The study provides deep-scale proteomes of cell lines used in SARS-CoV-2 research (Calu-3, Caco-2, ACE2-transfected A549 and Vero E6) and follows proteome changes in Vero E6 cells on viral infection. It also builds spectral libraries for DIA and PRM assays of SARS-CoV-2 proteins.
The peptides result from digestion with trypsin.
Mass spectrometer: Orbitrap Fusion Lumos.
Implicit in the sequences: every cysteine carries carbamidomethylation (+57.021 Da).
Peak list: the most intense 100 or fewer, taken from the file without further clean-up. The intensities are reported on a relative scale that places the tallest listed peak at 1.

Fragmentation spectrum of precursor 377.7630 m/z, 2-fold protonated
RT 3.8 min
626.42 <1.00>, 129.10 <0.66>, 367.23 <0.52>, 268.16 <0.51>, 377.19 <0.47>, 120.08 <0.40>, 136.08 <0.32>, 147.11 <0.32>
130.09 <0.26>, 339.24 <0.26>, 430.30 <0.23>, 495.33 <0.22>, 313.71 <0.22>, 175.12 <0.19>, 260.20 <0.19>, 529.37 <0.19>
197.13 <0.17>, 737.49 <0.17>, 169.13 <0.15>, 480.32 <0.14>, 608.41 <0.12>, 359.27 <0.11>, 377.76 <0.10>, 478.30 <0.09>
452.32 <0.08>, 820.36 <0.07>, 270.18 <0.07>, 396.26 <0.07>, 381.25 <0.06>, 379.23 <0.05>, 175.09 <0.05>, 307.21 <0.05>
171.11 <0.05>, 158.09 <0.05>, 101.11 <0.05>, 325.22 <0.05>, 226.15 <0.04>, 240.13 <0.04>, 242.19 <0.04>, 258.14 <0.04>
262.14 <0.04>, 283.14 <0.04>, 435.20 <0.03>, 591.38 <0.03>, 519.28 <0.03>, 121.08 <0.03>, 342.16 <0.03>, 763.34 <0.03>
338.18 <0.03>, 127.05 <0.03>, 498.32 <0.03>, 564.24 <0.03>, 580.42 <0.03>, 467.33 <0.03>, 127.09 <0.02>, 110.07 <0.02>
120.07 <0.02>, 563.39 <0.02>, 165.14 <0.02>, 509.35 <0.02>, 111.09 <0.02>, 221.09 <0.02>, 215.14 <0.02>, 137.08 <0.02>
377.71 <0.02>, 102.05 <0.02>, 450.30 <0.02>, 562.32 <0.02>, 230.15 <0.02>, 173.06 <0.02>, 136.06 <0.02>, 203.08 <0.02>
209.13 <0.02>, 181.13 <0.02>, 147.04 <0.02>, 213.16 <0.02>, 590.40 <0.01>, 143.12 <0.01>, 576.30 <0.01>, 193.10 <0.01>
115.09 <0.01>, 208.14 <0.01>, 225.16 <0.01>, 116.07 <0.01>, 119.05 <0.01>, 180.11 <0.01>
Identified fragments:
| m/z | ion |
|---|---|
| 101.11 | a(1) |
| 129.10 | y(1)-H2O |
| 130.09 | y(1)-NH3 |
| 143.12 | internal VA-CO |
| 147.11 | y(1) |
| 169.13 | internal PV-CO |
| 171.11 | internal VA |
| 197.13 | internal PV |
| 208.14 | b(2)-H2O |
| 209.13 | b(2)-NH3 |
| 213.16 | internal VL |
| 226.15 | b(2) |
| 242.19 | y(2)-H2O |
| 260.20 | y(2) |
| 268.16 | internal PVA |
| 270.18 | internal VAV |
| 307.21 | b(3)-H2O |
| 313.71 | y(6) 2+ |
| 325.22 | b(3) |
| 359.27 | y(3) |
| 367.23 | internal PVAV |
| 377.76 | parent 2+ |
| 396.26 | b(4) |
| 430.30 | y(4) |
| 467.33 | a(5) |
| 478.30 | b(5)-NH3 |
| 480.32 | internal PVAVL |
| 495.33 | b(5) |
| 529.37 | y(5) |
| 580.42 | a(6) |
| 590.40 | b(6)-H2O |
| 591.38 | b(6)-NH3 |
| 608.41 | b(6) |
| 626.42 | y(6) |
Proposed sequence: KPVAVLK
Estimated probability: 0.99
Modified residues: none; Calculated monoisotopic mass: 753.5113 Da; Matched intensity: 65%; Bond coverage: 6 of 6; Precursor neutral mass: 753.511 Da; Residues the ladder does not order: none